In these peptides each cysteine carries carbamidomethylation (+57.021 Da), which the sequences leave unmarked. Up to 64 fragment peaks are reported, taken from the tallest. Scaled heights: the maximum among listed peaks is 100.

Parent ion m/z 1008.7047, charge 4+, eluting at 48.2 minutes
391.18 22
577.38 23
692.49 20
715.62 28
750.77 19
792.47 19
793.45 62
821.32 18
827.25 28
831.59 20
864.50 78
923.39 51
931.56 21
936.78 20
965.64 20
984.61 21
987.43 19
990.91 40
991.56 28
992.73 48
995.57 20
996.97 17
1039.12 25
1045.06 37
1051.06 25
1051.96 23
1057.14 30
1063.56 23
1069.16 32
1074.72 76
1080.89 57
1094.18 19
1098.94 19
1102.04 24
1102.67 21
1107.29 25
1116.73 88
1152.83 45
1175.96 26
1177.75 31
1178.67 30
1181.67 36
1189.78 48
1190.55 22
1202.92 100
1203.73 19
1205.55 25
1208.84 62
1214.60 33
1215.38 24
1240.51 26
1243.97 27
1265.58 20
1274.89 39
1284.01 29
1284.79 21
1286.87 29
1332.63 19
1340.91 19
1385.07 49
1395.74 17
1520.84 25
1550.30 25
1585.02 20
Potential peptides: {"KSGSTGFGTSVN[Deamidated]TSSNATSKDESFTSNSSNAQATDSVSER": "30%", "KSGSTGFGTSVNTSSN[Deamidated]ATSKDESFTSNSSNAQATDSVSER": "30%", "KSGSTGFGTSVNTSSNATSKDESFTSNSSN[Deamidated]AQATDSVSER": "10%", "KSGSTGFGTSVNTSSNATSKDESFTSNSSNAQATDSVSER selected as M+1": "10%"}
Observed mass: 4030.790 Da
Peak assignments, assuming the first: 391.18: y3, 577.38: y5, 692.49: y6, 793.45: y7, 864.50: y8, 992.73: y9, 1063.56: y10, 1177.75: y11, 936.78: y27^3+, 1116.73: b23^2+, 1240.51: b25^2+, 1284.01: b26^2+, 1385.07: b28^2+, 990.91: b30^3+, 1520.84: b31^2+, 1057.14: b32^3+, 1080.89: b33^3+, 1152.83: b35^3+, 1243.97: b38^3+, 1286.87: b39^3+, 991.56: b11-H2O, 1585.02: b32^2+ or b17

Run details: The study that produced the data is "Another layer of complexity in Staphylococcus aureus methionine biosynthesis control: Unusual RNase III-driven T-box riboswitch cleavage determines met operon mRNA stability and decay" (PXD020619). Sample: Staphylococcus aureus subsp. aureus str. Newman. Proteolytic enzyme: trypsin. Fragmented using CID. Fragment masses are of low resolution, good to about 0.5 m/z.